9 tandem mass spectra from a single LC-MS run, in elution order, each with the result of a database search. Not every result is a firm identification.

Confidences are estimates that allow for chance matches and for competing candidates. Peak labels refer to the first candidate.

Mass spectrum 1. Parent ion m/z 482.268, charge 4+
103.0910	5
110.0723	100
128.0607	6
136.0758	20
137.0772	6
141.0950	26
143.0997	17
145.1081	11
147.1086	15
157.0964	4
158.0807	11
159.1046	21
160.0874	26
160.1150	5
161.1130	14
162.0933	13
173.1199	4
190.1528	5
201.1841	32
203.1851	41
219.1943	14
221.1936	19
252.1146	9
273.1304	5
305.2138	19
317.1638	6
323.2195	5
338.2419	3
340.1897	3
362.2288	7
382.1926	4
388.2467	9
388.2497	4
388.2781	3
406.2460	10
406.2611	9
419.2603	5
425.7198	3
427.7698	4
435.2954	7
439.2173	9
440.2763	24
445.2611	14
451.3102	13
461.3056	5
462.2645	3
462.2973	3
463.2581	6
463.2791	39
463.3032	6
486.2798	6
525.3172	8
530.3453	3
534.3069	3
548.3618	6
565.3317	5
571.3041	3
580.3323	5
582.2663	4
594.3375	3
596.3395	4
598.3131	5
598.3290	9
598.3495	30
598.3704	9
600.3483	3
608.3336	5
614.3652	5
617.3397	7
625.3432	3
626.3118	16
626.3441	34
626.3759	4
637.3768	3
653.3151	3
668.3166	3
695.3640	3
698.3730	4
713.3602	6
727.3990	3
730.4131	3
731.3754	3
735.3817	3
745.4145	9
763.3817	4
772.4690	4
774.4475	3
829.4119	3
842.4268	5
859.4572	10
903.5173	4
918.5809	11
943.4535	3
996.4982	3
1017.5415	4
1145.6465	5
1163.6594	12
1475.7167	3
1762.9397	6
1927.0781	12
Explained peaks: -
Potential peptides: unknown

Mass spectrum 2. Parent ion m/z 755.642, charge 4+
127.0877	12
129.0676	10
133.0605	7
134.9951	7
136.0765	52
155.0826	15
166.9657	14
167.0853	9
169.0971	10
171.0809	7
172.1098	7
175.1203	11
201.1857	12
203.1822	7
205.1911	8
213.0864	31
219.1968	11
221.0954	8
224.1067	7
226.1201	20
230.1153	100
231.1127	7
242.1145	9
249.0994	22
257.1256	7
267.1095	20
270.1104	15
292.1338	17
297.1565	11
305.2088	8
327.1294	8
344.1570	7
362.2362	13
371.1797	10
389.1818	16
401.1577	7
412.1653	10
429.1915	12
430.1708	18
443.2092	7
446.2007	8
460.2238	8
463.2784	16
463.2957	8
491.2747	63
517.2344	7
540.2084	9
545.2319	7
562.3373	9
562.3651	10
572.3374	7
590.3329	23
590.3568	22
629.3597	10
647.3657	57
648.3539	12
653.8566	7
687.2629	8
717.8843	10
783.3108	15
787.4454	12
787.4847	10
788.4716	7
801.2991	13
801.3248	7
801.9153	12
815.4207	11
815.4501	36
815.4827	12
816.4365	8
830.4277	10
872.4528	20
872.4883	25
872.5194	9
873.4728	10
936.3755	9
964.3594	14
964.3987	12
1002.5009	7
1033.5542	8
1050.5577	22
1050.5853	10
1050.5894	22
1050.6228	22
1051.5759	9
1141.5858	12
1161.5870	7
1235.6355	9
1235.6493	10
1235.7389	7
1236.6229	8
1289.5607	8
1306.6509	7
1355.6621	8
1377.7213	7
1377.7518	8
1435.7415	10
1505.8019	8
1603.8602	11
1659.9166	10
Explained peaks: -
Potential peptides: no reliable match

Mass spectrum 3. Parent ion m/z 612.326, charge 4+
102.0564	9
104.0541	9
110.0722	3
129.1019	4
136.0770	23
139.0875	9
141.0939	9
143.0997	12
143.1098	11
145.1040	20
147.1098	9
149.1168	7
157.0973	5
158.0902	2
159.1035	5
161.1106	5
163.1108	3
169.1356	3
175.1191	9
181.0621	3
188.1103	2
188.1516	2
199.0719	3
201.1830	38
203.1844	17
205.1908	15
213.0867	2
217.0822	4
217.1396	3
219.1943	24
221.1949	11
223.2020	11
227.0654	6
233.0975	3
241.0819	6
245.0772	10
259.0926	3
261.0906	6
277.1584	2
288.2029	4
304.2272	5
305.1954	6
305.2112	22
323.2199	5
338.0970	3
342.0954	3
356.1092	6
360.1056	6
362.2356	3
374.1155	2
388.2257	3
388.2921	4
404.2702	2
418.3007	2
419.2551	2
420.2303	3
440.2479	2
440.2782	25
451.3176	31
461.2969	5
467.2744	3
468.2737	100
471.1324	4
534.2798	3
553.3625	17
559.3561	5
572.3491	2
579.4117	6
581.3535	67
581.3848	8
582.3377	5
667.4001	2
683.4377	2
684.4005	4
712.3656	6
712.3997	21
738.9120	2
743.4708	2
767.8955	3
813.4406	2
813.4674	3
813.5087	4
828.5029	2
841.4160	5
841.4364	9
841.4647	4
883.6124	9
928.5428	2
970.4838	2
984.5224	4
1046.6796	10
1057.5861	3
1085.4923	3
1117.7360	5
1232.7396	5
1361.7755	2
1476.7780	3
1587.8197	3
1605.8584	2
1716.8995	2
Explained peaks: M immonium 104.0541 | Y immonium 136.0770 | internal ED-CO 217.0822 | internal ED-H2O 227.0654 | internal EE-H2O 241.0819 | internal ED 245.0772 | internal EE 259.0926 | internal ME 261.0906 | tag ion 305.2112 | internal EED-H2O 356.1092 | internal EED 374.1155 | a1 440.2782 | y1 451.3176 | b1 468.2737 | a2 553.3625 | y4++ 559.3561 | b2 581.3535 | internal AYK[iTRAQ8plex] 667.4001 | a3 684.4005 | b3 712.3997 | y7++ 738.9120 | a4 813.4406 | b4 841.4364 | y2 883.6124 | b5 970.4838 | y3 1046.6796 | b6 1085.4923 | y4 1117.7360 | y5 1232.7396 | y6 1361.7755 | y8-H2O 1587.8197 | y8 1605.8584 | y9-H2O 1716.8995
Potential peptides:
- [iTRAQ8plex]-YLMEEDEDAYK[iTRAQ8plex]K[iTRAQ8plex] (confidence 99%)

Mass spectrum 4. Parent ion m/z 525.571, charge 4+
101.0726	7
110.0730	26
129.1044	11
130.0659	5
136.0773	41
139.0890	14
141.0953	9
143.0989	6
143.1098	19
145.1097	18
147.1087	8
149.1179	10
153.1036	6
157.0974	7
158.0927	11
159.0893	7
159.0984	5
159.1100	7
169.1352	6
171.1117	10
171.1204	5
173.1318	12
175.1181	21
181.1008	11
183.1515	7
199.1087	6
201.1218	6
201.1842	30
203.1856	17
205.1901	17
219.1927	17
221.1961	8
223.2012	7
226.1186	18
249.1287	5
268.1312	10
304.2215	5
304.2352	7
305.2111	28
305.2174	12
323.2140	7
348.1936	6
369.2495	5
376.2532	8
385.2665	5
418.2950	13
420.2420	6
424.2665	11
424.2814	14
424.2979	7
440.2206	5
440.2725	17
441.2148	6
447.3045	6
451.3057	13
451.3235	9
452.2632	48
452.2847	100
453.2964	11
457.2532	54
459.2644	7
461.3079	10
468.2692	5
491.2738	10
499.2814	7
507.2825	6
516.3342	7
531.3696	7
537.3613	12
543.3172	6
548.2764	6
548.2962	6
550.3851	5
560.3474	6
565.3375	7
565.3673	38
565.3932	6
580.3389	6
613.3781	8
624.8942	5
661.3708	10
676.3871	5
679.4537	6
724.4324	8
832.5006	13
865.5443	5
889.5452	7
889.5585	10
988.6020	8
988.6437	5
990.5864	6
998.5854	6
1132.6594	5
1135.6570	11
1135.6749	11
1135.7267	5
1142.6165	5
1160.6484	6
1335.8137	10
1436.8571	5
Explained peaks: Q immonium 101.0726 | y1-NH3 158.0927 | y1 175.1181 | tag ion 305.2111 | internal SIF 348.1936 | a1 424.2814 | y4-NH3 440.2206 | b1 452.2847 | y4 457.2532 | a2 537.3613 | b2 565.3673 | y8++ 624.8942 | b5-H2O 832.5006 | y5 889.5585 | y7 1135.6749 | y9 1335.8137 | y10 1436.8571
Potential peptides:
- [iTRAQ8plex]-FIPTSIFVK[iTRAQ8plex]PQGR selected as M+1 (confidence 90%)

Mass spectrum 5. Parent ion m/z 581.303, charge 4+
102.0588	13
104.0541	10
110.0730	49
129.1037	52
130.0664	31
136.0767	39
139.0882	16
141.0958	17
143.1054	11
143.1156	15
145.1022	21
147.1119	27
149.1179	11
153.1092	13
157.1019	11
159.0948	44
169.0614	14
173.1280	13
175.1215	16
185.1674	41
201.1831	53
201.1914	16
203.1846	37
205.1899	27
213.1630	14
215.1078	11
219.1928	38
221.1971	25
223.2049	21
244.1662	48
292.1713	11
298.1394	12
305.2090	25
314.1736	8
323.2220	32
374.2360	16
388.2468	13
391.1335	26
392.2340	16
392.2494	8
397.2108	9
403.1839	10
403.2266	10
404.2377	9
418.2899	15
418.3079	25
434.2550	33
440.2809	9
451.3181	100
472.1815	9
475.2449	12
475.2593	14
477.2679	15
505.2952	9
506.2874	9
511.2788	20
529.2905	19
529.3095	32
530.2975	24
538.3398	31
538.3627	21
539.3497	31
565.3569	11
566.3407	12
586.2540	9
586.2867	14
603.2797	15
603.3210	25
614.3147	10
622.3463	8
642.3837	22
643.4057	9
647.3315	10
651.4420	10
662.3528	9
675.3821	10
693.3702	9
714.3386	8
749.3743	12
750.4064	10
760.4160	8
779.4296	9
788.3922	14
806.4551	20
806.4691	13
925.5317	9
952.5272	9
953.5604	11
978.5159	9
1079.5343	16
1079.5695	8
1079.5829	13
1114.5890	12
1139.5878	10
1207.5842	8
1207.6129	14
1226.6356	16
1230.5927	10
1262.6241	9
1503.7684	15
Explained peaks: -
Potential peptides: no reliable match

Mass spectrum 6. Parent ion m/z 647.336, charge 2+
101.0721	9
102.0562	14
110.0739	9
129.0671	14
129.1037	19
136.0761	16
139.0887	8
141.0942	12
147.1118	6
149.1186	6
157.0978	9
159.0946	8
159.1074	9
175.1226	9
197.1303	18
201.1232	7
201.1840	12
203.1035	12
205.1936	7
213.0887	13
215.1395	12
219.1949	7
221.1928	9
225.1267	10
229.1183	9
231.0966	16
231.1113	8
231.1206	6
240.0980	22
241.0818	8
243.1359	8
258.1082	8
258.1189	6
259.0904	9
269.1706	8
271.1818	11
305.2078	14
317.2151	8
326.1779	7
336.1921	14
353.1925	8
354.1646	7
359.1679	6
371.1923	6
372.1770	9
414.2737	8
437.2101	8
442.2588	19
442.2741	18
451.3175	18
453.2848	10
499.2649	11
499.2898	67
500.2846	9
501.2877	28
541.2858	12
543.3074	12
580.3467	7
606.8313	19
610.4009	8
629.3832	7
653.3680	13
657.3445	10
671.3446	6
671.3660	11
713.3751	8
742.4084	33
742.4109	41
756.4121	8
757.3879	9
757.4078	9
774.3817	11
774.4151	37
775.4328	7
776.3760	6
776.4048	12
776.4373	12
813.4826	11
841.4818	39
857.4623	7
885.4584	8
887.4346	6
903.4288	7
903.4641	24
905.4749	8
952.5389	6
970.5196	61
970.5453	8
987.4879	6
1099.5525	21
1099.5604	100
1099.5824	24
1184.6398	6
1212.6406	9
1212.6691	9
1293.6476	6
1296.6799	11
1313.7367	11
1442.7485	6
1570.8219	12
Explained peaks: -
Potential peptides: unidentified

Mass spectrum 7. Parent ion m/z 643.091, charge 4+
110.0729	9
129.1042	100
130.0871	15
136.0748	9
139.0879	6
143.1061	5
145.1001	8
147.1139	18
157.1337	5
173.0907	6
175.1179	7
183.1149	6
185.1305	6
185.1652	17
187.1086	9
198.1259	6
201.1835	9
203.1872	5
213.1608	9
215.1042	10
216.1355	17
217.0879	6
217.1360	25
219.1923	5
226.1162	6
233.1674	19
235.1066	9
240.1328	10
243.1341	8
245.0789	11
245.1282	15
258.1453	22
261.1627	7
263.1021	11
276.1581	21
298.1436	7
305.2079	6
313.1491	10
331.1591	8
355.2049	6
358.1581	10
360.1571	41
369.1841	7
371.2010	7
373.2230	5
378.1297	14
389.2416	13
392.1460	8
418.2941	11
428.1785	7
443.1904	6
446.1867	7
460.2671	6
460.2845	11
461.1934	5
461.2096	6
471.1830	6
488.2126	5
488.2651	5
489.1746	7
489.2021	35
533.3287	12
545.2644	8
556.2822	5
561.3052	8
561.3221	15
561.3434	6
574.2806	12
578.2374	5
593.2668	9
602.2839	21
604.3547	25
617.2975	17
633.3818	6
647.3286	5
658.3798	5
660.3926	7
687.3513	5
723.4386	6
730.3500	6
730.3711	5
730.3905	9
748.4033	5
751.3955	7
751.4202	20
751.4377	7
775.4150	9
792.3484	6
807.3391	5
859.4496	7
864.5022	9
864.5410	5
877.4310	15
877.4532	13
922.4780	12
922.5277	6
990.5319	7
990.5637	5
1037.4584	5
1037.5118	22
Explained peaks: -
Potential peptides: none found

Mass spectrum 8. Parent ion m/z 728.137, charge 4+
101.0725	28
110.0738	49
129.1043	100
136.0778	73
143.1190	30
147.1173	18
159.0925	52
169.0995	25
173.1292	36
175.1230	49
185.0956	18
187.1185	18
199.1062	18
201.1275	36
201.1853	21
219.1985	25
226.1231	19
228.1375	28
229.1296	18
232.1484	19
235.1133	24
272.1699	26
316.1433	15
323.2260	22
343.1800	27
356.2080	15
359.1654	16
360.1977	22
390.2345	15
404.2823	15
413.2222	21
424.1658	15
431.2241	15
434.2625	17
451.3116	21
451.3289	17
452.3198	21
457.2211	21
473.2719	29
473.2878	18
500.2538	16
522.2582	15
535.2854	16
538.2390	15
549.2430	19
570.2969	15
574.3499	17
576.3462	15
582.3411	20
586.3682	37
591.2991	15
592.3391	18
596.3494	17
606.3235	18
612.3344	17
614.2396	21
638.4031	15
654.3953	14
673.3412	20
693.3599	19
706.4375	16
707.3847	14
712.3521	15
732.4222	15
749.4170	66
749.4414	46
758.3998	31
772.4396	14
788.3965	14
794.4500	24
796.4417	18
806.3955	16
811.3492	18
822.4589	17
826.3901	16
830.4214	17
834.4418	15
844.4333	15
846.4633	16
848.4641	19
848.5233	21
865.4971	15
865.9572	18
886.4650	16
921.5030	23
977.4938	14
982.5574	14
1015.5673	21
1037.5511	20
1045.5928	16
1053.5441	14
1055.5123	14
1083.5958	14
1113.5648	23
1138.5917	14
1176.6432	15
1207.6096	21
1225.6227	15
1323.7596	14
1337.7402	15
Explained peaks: -
Potential peptides: not identified

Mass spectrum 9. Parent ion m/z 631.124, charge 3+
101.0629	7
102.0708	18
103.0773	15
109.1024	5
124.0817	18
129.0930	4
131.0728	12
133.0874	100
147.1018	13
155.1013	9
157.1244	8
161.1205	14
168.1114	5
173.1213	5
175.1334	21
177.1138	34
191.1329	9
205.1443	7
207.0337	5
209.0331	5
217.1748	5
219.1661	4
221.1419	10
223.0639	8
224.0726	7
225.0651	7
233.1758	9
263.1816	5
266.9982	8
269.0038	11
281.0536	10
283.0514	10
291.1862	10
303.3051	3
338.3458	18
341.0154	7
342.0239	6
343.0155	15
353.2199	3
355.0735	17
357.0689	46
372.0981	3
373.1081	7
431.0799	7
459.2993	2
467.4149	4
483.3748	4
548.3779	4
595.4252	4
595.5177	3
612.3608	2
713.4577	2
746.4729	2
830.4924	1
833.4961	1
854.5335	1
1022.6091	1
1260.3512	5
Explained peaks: -
Potential peptides: unknown

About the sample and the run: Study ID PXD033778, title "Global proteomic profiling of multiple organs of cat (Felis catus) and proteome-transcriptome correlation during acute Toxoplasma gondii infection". The biological material was derived from Felis catus. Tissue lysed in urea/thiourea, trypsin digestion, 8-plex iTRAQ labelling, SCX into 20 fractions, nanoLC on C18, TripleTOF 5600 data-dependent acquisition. Sample details: time: 7 days post-infection. The proteins underwent trypsin digestion. Spectra were acquired on TripleTOF 5600.